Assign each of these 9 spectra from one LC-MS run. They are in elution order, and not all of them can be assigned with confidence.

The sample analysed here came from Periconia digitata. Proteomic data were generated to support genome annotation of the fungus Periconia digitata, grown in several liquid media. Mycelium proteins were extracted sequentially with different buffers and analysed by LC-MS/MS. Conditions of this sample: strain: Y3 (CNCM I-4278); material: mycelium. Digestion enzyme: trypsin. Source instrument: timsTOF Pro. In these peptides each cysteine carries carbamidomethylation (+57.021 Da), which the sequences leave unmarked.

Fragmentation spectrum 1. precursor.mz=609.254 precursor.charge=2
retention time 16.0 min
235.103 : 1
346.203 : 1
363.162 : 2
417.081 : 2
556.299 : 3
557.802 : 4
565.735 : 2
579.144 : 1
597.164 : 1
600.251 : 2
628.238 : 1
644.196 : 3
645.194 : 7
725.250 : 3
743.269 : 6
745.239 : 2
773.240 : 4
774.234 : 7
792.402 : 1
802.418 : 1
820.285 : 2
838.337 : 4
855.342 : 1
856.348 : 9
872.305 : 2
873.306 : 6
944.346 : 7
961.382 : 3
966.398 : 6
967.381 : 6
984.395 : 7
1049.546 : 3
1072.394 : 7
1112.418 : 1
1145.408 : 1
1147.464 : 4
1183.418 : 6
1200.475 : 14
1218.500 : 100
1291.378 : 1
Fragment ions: y3 346.203, b3 363.162, y5-H2O 556.299, precursor-H2O(2+) 600.251, b5 644.196, a6 745.239, b6 773.240, y7 855.342, b7 872.305
Suggested sequence: AYQIDEVAQK with an iron(III) ion in place of three protons (+52.911 Da); the site is not settled - doubtful, 30%

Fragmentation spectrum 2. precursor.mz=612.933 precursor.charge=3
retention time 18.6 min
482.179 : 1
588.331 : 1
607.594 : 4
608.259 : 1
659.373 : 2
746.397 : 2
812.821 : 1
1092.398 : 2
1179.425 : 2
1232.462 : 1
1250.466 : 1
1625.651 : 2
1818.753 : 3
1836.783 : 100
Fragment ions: y5 588.331, y6 659.373, y7 746.397, y15(2+) 812.821, b12-NH3 1232.462, precursor 1836.783
Suggested sequence: VLGQGPQDNESALEQAK, carrying an iron(III) ion in place of three protons (+52.911 Da) at an undetermined site - tentative, 40%

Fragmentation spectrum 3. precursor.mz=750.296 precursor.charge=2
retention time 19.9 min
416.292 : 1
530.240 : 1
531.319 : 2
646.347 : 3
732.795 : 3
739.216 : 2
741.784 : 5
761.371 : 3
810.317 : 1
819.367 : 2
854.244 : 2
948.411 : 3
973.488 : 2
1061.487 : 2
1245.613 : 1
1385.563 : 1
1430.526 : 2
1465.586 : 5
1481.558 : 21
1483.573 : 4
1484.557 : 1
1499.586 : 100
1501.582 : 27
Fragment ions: y3 416.292, y4 531.319, y5 646.347, b6 739.216, precursor-NH3(2+) 741.784, y6 761.371, b7 854.244, y11 1385.563
Suggested sequence: NLDDDIDDDKLR, carrying an iron(III) ion in place of three protons (+52.911 Da) at an undetermined site - tentative, 40%

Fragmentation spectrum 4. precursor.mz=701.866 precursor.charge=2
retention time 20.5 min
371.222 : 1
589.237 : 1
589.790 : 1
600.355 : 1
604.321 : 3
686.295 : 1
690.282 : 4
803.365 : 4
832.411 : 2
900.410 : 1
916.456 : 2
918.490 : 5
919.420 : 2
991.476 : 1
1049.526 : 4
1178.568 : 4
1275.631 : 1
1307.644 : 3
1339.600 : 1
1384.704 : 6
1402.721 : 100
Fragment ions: y6 589.237, y7 690.282, y8 803.365, y9 916.456
Suggested sequence: KTGSLIITASMSGH - fairly confident, 90%
Intensity explained: 7%; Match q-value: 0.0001; Species: Periconia digitata

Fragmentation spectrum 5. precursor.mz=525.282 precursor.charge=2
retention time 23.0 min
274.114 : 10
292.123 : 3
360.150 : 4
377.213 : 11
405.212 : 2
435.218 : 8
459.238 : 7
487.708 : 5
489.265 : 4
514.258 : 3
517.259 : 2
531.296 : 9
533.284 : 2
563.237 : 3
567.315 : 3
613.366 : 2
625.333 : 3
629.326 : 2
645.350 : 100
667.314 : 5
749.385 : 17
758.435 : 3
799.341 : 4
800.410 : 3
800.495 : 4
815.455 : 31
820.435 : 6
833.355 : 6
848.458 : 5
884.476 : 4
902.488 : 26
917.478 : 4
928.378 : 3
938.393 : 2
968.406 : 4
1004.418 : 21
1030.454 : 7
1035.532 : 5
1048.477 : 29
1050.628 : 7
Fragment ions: b3-H2O 274.114, b3 292.123, a4 377.213, b4 405.212, y4 435.218, y6 645.350, y7 758.435, y8 815.455, y9-H2O 884.476, y9 902.488
Suggested sequence: FSGLPLSSNK - confident, 99%
Intensity explained: 52%; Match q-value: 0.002; Species: Periconia digitata

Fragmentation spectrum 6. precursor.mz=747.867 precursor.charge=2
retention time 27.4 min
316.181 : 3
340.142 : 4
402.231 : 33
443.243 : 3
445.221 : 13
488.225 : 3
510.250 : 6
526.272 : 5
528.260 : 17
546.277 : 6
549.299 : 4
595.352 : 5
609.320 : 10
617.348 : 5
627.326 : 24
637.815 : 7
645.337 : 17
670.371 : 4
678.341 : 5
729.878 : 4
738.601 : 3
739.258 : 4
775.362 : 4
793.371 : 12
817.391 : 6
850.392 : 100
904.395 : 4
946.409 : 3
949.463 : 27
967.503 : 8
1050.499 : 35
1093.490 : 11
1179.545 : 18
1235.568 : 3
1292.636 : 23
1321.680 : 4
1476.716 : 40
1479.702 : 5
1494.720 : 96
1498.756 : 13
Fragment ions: b3 316.181, y4 402.231, b4 445.221, b5-H2O 528.260, b5 546.277, y5 549.299, a6 617.348, b6-H2O 627.326, y12-H2O(2+) 637.815, b6 645.337, y6 678.341, y7-H2O 775.362, y7 793.371, b8 817.391, y8 850.392, y9 949.463, y10 1050.499, b10 1093.490, y11 1179.545, y12 1292.636, precursor 1494.720
Suggested sequence: TTLETVGDEFPGTK - confident, 99%
Intensity explained: 78%; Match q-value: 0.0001; Species: Periconia digitata

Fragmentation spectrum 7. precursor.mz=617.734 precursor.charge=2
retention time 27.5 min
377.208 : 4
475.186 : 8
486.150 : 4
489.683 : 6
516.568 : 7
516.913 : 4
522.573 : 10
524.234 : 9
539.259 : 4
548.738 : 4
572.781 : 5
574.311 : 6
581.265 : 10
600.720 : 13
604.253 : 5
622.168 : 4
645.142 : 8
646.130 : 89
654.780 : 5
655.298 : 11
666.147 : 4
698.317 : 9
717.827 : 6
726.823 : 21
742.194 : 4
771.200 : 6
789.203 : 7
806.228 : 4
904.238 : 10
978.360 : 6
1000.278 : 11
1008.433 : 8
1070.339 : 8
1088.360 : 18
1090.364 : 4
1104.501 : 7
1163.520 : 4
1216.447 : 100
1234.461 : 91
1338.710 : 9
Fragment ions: nothing assigned
Suggested sequence: unidentified

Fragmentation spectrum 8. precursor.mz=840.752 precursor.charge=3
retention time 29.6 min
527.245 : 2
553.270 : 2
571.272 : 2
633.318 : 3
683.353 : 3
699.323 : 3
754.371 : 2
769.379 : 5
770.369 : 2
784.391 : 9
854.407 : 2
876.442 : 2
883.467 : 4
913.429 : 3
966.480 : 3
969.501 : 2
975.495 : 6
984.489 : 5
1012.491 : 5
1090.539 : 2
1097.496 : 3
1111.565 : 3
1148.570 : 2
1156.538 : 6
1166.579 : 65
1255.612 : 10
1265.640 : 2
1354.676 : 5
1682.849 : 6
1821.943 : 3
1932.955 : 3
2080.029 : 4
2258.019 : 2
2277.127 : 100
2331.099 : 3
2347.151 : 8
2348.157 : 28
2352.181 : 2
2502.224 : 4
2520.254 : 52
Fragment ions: int. PTEQA 527.245, b6-H2O 553.270, b6 571.272, y12(2+) 633.318, y6 683.353, b7 699.323, b8 770.369, y7 784.391, y8 883.467, b10-H2O 966.480, y19(2+) 975.495, b10 984.489, y21(2+) 1090.539, y11-H2O 1148.570, b12 1156.538, y11 1166.579, b13 1255.612, y12 1265.640, b14 1354.676, y18 1821.943, y19-NH3 1932.955, y22 2277.127, y23 2348.157, precursor 2520.254
Suggested sequence: TAAPTEQATIGDVVPDAVTVGQDHK - confident, 99%
Intensity explained: 85%; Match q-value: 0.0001; Species: Periconia digitata

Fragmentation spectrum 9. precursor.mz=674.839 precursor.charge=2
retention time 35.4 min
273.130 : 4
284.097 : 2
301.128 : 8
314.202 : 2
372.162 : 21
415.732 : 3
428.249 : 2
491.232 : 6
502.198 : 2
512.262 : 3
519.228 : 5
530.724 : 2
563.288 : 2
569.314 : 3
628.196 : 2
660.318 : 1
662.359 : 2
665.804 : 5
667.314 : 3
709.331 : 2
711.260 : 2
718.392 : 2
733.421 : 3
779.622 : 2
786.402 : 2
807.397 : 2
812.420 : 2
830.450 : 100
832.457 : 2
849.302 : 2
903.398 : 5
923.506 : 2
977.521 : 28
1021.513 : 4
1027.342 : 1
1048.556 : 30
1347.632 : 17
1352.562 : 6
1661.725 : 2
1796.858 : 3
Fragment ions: a2 273.130, b2-NH3 284.097, b2 301.128, b3 372.162, y8(2+) 415.732, b4-NH3 502.198, b4 519.228, y5 563.288, y6 662.359, b7 786.402, y8 830.450, y9 977.521, y10 1048.556
Suggested sequence: NWAFPAVGTVMR - fairly confident, 90%
Intensity explained: 71%; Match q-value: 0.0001; Species: Periconia digitata